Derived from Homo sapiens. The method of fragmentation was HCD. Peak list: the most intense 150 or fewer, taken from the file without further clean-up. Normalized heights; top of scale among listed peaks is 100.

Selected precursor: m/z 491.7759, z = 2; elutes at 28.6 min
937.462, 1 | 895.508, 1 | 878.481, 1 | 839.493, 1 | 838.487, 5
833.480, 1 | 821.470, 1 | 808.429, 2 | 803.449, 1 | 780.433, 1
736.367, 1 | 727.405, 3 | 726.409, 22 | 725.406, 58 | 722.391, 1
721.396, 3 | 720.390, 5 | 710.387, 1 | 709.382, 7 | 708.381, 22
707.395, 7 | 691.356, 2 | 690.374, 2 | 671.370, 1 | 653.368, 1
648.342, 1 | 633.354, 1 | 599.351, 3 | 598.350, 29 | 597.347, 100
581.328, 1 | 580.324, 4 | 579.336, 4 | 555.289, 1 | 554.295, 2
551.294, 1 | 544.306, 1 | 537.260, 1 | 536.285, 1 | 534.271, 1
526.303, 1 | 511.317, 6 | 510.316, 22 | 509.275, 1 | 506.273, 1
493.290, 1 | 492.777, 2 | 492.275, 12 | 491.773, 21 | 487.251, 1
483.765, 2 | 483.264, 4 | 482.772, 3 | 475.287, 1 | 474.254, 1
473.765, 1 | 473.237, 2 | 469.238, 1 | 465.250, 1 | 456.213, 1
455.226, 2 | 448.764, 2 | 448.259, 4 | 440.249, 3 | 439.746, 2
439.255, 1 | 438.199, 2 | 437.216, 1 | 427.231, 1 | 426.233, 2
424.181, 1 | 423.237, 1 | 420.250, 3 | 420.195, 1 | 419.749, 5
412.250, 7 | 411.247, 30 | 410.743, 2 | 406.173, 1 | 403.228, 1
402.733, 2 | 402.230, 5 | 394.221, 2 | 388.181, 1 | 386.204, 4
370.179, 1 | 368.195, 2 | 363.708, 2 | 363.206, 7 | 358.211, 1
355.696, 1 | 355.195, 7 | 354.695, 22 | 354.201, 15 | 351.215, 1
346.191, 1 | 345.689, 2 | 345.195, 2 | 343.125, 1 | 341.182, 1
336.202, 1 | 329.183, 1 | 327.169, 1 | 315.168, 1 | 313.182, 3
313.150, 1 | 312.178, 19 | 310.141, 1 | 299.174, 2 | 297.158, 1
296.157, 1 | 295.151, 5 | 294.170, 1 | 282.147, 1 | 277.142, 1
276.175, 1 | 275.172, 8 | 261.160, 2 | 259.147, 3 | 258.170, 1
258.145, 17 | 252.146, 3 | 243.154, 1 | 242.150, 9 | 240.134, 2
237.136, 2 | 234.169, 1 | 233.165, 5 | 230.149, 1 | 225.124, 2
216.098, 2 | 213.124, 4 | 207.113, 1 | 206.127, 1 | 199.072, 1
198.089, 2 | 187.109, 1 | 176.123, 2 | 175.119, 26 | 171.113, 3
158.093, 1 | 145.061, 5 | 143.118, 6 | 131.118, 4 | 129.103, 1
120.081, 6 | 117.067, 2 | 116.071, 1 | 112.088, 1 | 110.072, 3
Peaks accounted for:
Imm-H: 110.072
Imm-R-NH3: 112.088
a2: 117.067
internal GL-CO: 143.118
b2: 145.061
y1-NH3: 158.093
internal GL: 171.113
y1: 175.119
y1 iso1: 176.123
internal SV: 187.109
internal QS-H2O: 198.089
internal QS: 216.098
a3: 230.149
internal VH: 237.136
b3-H2O: 240.134
internal LQ: 242.150
internal LQ iso1: 243.154
b3: 258.145
b3 iso1: 259.147
y2-H2O: 294.170
y2-NH3: 295.151
y2-NH3 iso1: 296.157
internal QSV-H2O: 297.158
y5++: 299.174
y2: 312.178
y2 iso1: 313.182
internal QSV: 315.168
internal LQS: 329.183
internal VVH: 336.202
y6-H2O++: 354.201
y6-NH3++: 354.695
y6-NH3++ iso1: 355.195
y6-NH3++ iso2: 355.696
a4: 358.211
y6++: 363.206
y6++ iso1: 363.708
b4-H2O: 368.195
b4: 386.204
y3-NH3: 394.221
y7-H2O++: 410.743
y3: 411.247
y3 iso1: 412.250
y7++: 419.749
y7++ iso1: 420.250
internal SVVH: 423.237
y8-H2O++: 439.255
y8-NH3++: 439.746
y8++: 448.259
y8++ iso1: 448.764
b5-H2O: 455.226
b5-NH3: 456.213
b5: 473.237
p-H2O++: 482.772
p-NH3++: 483.264
p-NH3++ iso1: 483.765
p++: 491.773
p++ iso1: 492.275
p++ iso2: 492.777
y4: 510.316
y4 iso1: 511.317
b6-H2O: 554.295
y5-H2O: 579.336
y5-NH3: 580.324
y5-NH3 iso1: 581.328
y5: 597.347
y5 iso1: 598.350
y5 iso2: 599.351
b7-H2O: 653.368
b7: 671.370
y6-H2O: 707.395
y6-NH3: 708.381
y6-NH3 iso1: 709.382
y6-NH3 iso2: 710.387
y6: 725.406
y6 iso1: 726.409
a8: 780.433
b8: 808.429
y7-NH3: 821.470
y7: 838.487
y7 iso1: 839.493
y8-NH3: 878.481
y8: 895.508
Possible peptides:
1) SGLQSVVHR - high, 99%
Formula: C41H71N15O13; Calculated monoisotopic mass: 981.5356 Da; Mass error: +1.7 ppm; Intensity explained: 86%; Bonds covered: 8 of 8; Order not shown by the fragments: none